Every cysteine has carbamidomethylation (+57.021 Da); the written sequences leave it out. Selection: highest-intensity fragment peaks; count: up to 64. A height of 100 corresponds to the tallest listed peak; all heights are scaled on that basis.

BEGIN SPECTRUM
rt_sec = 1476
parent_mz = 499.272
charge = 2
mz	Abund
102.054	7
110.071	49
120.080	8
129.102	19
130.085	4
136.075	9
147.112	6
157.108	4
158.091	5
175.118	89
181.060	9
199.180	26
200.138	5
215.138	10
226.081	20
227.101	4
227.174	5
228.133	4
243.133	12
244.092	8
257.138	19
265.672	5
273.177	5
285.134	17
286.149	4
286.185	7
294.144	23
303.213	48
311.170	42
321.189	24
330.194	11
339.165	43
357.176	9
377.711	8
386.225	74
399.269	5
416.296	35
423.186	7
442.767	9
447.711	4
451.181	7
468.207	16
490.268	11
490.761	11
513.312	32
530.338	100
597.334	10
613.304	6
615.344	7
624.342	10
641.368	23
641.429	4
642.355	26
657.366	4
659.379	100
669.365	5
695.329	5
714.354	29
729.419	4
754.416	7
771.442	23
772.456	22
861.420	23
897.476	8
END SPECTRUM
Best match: (-17.03)-QNLENIKR (prob. 99%)
Modified residues: cyclisation to pyroglutamate on the N-terminus | Source protein: Transmembrane protein (Fjoh_3949, A5FCV4) | Stretches of unproven order: Q1-N2
Labelled peaks:
659.379	y_5+
530.338	y_4+
175.118	y_1+
303.213	y_2+
339.165	b_3+
311.170	a_3+
416.296	y_3+
513.312	y_4-NH3+
642.355	y_5-NH3+
321.189	y_5-H2O++
641.368	y_5-H2O+
772.456	y_6+
226.081	b_2+
468.207	b_4+
243.133	internal-LE
490.268	p-H2O++
490.761	p-NH3++
330.194	y_5++
215.138	internal-LE-CO
357.176	internal-NLE
244.092	internal-EN
102.054	imm. E
451.181	b_4-NH3+
286.185	y_2-NH3+
265.672	y_4++
399.269	y_3-NH3+
200.138	internal-NL-CO
695.329	b_6+
158.091	y_1-NH3+
157.108	y_1-H2O+
228.133	internal-NL

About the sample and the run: The sample under study is from Flavobacterium johnsoniae UW101. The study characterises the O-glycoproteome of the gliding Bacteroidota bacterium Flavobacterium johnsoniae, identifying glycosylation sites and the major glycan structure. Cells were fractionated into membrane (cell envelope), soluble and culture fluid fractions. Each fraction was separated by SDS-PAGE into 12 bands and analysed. Sample conditions: strain: UW101; material: soluble fraction; extract: SDS-PAGE gel bands, trypsin digest. Peptides were produced with trypsin as the protease. Acquired on Orbitrap Fusion Lumos.